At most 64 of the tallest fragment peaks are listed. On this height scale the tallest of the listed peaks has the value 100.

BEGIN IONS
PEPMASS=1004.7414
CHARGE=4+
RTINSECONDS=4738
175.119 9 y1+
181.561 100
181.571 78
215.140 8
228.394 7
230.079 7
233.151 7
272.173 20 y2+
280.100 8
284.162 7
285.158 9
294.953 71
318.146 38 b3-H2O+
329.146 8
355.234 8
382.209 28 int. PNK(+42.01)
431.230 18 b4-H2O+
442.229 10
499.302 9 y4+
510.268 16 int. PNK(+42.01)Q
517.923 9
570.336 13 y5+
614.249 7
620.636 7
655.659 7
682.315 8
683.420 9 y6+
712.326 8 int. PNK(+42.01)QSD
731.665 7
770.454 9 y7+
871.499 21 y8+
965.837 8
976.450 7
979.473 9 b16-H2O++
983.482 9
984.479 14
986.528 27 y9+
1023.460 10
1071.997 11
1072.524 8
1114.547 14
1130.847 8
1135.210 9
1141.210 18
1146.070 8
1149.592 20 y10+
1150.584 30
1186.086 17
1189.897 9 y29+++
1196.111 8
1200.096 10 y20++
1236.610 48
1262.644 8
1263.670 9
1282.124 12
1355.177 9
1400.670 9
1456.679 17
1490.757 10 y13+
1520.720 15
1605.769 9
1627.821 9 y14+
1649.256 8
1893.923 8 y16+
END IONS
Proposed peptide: FSTLFPNK(+42.01)QSDFYSK(+42.01)TFHEHNNLYDTSLANLPR
Conf.: doubtful
Neutral mass: 4014.936 Da

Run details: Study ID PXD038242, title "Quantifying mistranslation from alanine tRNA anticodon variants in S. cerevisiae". The analysed material came from Saccharomyces cerevisiae. Sample conditions: material: cells; medium: medium lacking leucine and uracil. Digest: trypsin. Recorded with HCD fragmentation (instrument: Orbitrap Eclipse).